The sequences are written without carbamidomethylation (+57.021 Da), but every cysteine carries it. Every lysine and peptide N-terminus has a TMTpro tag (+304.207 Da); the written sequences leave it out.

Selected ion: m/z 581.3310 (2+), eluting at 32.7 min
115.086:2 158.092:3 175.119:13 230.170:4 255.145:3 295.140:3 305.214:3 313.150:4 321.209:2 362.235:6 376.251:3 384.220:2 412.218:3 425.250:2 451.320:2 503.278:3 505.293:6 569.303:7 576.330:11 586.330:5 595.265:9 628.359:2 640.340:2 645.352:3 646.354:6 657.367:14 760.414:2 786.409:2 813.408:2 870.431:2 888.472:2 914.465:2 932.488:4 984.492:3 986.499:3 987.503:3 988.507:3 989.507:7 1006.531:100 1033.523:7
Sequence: AEAPSQVR
Confidence: 99%
Next best: none close
Modifications: only the fixed ones | Mass error: +0.0 ppm | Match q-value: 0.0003 | Measured neutral mass: 1160.647 Da | Order taken from the database: P4-S5
Fragment assignments: 158.092 [y1-NH3+], 175.119 [y1+], 295.140 [internal PSQ-H2O], 305.214 [whole tag], 313.150 [internal PSQ], 376.251 [b1+], 412.218 [internal PSQV], 505.293 [b2+], 569.303 [y5-NH3+], 576.330 [b3+], 586.330 [y5+], 640.340 [y6-NH3+], 657.367 [y6+], 760.414 [b5+], 786.409 [y7+], 888.472 [b6+]

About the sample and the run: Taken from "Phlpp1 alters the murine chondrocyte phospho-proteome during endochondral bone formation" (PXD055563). The sample comes from Mus musculus. Conditions of this sample: material: chondrocytes; extract: total protein (unenriched); fraction: 03. Proteins were proteolysed with trypsin. The mass spectrometer was Orbitrap Fusion Lumos.